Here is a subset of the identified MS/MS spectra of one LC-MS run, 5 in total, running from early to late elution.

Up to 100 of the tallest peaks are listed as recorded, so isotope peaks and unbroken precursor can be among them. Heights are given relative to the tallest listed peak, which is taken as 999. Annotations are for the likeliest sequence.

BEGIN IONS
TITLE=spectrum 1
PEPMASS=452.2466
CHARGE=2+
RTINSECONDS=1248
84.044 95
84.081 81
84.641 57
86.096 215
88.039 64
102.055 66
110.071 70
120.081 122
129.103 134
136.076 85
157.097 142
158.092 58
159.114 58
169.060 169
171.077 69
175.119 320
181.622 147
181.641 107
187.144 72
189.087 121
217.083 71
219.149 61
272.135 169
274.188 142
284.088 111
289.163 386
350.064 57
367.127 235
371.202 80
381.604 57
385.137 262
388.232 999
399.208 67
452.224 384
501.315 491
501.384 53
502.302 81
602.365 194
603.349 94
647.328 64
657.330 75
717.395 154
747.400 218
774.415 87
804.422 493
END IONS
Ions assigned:
175.119  y1
274.188  y2
502.302  y4
603.349  y5
747.400  y7
804.422  y8
157.097  b2
158.092  y1-NH3
129.103  a2
84.044  immonium E-H2O
102.055  immonium E
Peptide matches:
#1 VGGSTVEVR, probability 99%

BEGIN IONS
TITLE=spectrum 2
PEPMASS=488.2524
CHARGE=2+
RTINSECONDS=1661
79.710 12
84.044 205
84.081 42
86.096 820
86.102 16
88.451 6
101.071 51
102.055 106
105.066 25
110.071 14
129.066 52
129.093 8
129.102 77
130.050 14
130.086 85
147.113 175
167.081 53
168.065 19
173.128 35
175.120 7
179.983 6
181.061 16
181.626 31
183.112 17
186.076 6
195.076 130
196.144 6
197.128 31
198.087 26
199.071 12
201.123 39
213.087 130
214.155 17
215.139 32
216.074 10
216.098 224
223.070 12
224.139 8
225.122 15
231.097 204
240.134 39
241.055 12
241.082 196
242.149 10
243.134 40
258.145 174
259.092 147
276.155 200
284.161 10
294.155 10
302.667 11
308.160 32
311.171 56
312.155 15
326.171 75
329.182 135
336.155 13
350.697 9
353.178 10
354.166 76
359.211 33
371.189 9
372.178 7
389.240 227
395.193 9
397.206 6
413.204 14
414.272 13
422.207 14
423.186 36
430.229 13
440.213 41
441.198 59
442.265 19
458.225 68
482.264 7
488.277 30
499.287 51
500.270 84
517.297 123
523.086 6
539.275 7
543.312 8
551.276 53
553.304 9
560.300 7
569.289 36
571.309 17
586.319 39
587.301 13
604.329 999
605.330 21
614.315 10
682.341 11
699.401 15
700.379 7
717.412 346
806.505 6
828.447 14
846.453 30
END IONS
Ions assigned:
147.113  y1
276.155  y2
389.240  y3
517.297  y4
604.329  y5
302.667  y5^2+
717.412  y6
359.211  y6^2+
846.453  y7
259.092  b2
372.178  b3
129.102  y1-H2O
130.086  y1-NH3
258.145  y2-H2O
499.287  y4-H2O
500.270  y4-NH3
586.319  y5-H2O
587.301  y5-NH3
294.155  y5-NH3^2+
699.401  y6-H2O
350.697  y6-NH3^2+
828.447  y7-H2O
241.082  b2-H2O
354.166  b3-H2O
441.198  b4-H2O
682.341  b6-H2O
102.055  a1
231.097  a2
173.128  internal IS-CO
183.112  internal IS-H2O
198.087  internal SQ-H2O
201.123  internal IS
214.155  internal QI-CO
215.139  internal EI-CO
216.098  internal SQ
225.122  internal EI-H2O
242.149  internal QI
243.134  internal EI
311.171  internal ISQ-H2O
329.182  internal ISQ
371.189  internal QIE
442.265  internal ISQI
458.225  internal EISQ
84.044  immonium E-H2O
84.081  immonium K-NH3
86.096  immonium L/I
101.071  immonium Q
605.330  y5 13C
Peptide matches:
#1 EEISQIEK, probability 99%

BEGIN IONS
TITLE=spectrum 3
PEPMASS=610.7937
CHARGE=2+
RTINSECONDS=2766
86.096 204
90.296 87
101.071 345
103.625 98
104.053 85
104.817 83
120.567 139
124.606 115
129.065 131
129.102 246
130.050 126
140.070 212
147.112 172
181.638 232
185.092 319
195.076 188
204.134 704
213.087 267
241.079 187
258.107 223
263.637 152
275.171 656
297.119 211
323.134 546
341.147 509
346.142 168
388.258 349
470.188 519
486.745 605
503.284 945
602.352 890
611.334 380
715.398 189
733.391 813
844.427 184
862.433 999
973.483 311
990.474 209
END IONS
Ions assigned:
147.112  y1
204.134  y2
275.171  y3
388.258  y4
503.284  y5
602.352  y6
733.391  y7
862.433  y8
129.102  y1-H2O
844.427  y8-H2O
486.745  y9-H2O^2+
213.087  b2-H2O
341.147  b3-H2O
470.188  b4-H2O
129.065  internal AG
258.107  internal QE
346.142  internal MVD
86.096  immonium L/I
101.071  immonium Q
104.053  immonium M
Peptide matches:
#1 ETQEMVDLAGK, probability 99%

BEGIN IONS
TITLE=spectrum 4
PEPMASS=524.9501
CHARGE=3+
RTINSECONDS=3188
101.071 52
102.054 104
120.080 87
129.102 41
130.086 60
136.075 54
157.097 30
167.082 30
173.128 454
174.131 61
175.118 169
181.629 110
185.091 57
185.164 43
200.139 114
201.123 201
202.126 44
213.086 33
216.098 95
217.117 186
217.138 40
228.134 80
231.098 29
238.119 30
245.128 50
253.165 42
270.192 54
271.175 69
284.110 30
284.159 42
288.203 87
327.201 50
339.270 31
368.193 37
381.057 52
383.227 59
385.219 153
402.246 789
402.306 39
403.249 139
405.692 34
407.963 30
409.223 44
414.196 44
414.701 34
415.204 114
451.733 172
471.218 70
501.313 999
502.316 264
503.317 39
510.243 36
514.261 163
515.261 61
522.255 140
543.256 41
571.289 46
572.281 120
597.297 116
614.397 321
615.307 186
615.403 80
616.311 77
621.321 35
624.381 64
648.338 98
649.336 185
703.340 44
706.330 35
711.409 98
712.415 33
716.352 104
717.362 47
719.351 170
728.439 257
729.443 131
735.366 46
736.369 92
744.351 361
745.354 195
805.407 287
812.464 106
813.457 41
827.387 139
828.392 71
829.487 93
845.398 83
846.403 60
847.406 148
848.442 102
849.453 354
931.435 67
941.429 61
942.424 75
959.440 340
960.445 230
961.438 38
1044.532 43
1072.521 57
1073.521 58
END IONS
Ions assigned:
175.118  y1
288.203  y2
402.246  y3
501.313  y4
614.397  y5
728.439  y6
829.487  y7
270.192  b2
385.219  b3
514.261  b4
615.307  b5
744.351  b6
845.398  b7
959.440  b8
1072.521  b9
271.175  y2-NH3
711.409  y6-NH3
812.464  y7-NH3
253.165  b2-NH3
368.193  b3-NH3
597.297  b5-H2O
827.387  b7-H2O
414.196  b7-H2O^2+
941.429  b8-H2O
471.218  b8-H2O^2+
716.352  a6
1044.532  a9
200.139  internal NL-CO
213.086  internal ET-H2O
216.098  internal TN
228.134  internal NL
231.098  internal ET
327.201  internal NLV
102.054  immonium E
403.249  y3 13C
414.701  b7-H2O^2+ 13C
502.316  y4 13C
503.317  y4 13C2
515.261  b4 13C
615.403  y5 13C
616.311  b5 13C
712.415  y6-NH3 13C
717.362  a6 13C
729.443  y6 13C
745.354  b6 13C
828.392  b7-H2O 13C
846.403  b7 13C
960.445  b8 13C
1073.521  b9 13C
Peptide matches:
#1 IRDETETNLVNLR, probability 99%

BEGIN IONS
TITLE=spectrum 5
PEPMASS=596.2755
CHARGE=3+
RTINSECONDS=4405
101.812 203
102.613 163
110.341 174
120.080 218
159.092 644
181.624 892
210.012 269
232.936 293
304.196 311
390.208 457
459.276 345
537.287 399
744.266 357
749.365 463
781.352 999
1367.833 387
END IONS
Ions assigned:
390.208  y4
537.287  y5
781.352  y7
749.365  b7
120.080  immonium F
159.092  immonium W
Peptide matches:
#1 LSHGPEQWADEFASGR, probability 90%

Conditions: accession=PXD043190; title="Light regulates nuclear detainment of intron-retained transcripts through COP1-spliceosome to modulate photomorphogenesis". Sample species: Arabidopsis thaliana. The sample: genotype: DCS1 overexpression (YFP tag); treatment: immunoprecipitation bait DCS1 (YFP tag). Digestion: trypsin. Acquisition details: instrument Orbitrap Fusion, fragmentation HCD.